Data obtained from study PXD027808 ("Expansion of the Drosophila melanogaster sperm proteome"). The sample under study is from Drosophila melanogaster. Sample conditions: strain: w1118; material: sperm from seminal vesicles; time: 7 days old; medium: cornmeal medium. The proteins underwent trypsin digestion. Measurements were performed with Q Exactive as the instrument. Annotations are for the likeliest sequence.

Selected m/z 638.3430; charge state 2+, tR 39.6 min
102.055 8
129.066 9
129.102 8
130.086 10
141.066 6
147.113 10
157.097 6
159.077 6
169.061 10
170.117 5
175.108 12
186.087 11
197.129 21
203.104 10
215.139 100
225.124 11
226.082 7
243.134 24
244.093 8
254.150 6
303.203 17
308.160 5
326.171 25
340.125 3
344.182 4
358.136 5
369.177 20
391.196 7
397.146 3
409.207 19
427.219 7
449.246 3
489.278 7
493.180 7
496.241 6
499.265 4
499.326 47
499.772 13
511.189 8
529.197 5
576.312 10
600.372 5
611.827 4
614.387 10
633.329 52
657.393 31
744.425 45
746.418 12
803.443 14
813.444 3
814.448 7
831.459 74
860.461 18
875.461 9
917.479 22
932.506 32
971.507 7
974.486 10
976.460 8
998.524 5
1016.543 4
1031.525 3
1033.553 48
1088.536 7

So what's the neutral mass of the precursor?
Neutral mass = 2 × (m/z − 1.00728) = 1274.671 Da.

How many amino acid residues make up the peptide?
It has 13 residues.

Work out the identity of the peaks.
y1 +K 147.11
y3 +GV 303.20
y5 +PV 499.33
y6 +T 600.37
y7 +G 657.39
y8 +S 744.43
y9 +S 831.46
y10 +T 932.51
y11 +T 1033.55
b2 +EI 243.13
b3 +T 344.18
y1-H2O 129.10
y1-NH3 130.09
y9-H2O 813.44
b2-H2O 225.12
b3-H2O 326.17
b4-H2O 427.22
a1 102.06
a2 215.14
int GT-H2O 141.07
int VG 157.10
int GT 159.08
int TT-CO 175.11
int PV 197.13
int TT 203.10
int PVG 254.15

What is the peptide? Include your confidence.
EITTSSGTPVGVK, very strong